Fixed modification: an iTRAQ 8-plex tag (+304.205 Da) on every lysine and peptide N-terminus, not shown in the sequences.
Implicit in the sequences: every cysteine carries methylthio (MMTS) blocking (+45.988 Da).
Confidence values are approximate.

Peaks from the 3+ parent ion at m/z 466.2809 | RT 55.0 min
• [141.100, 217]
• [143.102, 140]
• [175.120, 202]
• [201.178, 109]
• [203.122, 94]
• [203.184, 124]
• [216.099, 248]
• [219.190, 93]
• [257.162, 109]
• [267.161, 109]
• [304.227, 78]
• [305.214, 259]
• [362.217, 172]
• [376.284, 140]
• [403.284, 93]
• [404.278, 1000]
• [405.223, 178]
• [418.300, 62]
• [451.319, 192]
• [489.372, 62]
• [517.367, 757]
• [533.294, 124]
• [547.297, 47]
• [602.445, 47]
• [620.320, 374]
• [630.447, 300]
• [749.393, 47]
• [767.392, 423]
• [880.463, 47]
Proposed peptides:
1) VLIFSQMVR, almost certain
Formula: C57[13C]7H109N16[15N]O15S; Calculated mass: 1395.8215 Da; Precursor error: -0.4 ppm; Matched intensity: 75%; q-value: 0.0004; Neutral mass: 1395.821 Da
Peak labels:
- y1, 175.120
- y3, 405.223
- y3^2, 203.122
- y4, 533.294
- y5, 620.320
- y6, 767.392
- y7, 880.463
- b1, 404.278
- b2, 517.367
- b3, 630.447
- y2-NH3, 257.162
- a1, 376.284
- a2, 489.372
- a3, 602.445
- internal SQ, 216.099
- tag ion, 305.214

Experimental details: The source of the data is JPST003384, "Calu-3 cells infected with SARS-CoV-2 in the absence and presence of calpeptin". The specimen is from Homo sapiens. The study examines how the proteome of the human lung adenocarcinoma cell line Calu-3 changes on SARS-CoV-2 infection. Infection was done with and without calpeptin, a cysteine protease inhibitor that acts on the viral protease Mpro and on host cathepsin L and calpain. Each sample was fractionated, apparently by cation exchange, and the fractions were analysed by LC-MS/MS. The protease here was trypsin. For these measurements the instrument was TripleTOF 5600.